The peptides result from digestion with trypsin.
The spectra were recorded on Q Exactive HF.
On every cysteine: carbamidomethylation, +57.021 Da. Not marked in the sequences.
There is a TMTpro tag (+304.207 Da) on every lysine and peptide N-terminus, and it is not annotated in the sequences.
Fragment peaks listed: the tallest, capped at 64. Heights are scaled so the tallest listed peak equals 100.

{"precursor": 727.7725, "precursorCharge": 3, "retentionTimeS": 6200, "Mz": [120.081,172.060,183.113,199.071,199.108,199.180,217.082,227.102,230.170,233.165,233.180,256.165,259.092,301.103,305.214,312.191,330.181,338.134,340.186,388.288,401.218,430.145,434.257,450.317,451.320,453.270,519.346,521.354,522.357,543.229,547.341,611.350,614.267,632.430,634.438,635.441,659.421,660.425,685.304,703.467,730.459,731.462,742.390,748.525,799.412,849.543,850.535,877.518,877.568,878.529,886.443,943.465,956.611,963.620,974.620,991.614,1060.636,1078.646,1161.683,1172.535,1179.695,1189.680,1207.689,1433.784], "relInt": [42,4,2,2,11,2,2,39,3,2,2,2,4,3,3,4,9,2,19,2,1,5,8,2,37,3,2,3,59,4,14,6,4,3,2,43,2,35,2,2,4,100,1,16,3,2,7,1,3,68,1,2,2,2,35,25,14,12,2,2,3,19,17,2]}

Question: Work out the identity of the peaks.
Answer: 120.081 (Imm-F), 199.071 (internal-SE-H2O), 199.108 (internal-EP-CO), 217.082 (internal-SE), 227.102 (internal-EP), 305.214 (cleaved tag), 340.186 (internal-PEI), 434.257 (b1), 451.320 (y1), 453.270 (internal-PEIL), 519.346 (a2), 522.357 (y2), 547.341 (b2), 632.430 (a3), 635.441 (y3), 660.425 (b3), 703.467 (a4), 731.462 (b4), 748.525 (y4), 850.535 (a5), 877.568 (y5), 878.529 (b5), 956.611 (y6-H2O), 963.620 (a6), 974.620 (y6), 991.614 (b6), 1060.636 (b7-H2O), 1078.646 (b7), 1179.695 (a8), 1189.680 (b8-H2O), 1207.689 (b8), 1433.784 (b10)

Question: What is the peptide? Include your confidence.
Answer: ELLAFLSEPEILAK
Reliability: confident, 99%

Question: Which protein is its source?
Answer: RAB7A interacting MON1-CCZ1 complex subunit 1 (Rimoc1, A0A0G2JVL5), residues 190 to 203 (not unique: other genes encoding it, 1).

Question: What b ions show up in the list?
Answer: b1, b2, b3, b4, b5, b6, b7, b8 and b10.

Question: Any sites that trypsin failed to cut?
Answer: There are none.